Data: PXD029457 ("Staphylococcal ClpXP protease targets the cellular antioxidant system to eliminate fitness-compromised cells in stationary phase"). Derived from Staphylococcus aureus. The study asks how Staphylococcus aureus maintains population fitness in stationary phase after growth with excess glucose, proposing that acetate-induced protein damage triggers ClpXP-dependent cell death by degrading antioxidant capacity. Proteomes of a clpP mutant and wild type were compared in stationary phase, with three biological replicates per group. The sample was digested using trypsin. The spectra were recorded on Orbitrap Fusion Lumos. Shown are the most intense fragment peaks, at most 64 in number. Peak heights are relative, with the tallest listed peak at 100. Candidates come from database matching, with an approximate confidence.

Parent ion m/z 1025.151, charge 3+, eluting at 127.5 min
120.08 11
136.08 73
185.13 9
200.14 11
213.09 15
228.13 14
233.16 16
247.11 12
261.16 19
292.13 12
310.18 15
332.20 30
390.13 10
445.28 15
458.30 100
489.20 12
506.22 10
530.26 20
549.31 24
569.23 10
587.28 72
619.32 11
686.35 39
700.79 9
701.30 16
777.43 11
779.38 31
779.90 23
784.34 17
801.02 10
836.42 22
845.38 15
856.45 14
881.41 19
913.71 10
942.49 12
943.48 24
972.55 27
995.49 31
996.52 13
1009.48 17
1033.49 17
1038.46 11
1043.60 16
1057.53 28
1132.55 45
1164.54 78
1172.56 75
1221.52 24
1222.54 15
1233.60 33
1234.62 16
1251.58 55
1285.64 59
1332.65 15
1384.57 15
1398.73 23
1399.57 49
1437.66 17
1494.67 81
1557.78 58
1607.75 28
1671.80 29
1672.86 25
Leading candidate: QYDVINETEEYYQIIDNSGLVGGYYK
Chance of being right: 0.99
Not ruled out: none
PTMs: none; Measured neutral mass: 3072.431 Da
Fragment annotation: {"310.18": "y2 +YK", "530.26": "y4 +GY", "587.28": "y5 +G", "686.35": "y6 +V", "856.45": "y8 +GL", "943.48": "y9 +S", "1057.53": "y10 +N", "1172.56": "y11 +D", "1285.64": "y12 +I", "1398.73": "y13 +I", "292.13": "b2 +QY", "506.22": "b4 +DV", "619.32": "b5 +I", "1221.52": "b10", "1384.57": "b11 +Y", "1671.80": "y15-H2O", "836.42": "y15-H2O++", "390.13": "b3-NH3", "489.20": "b4-NH3", "845.38": "b7-NH3", "136.08": "imm. Y"}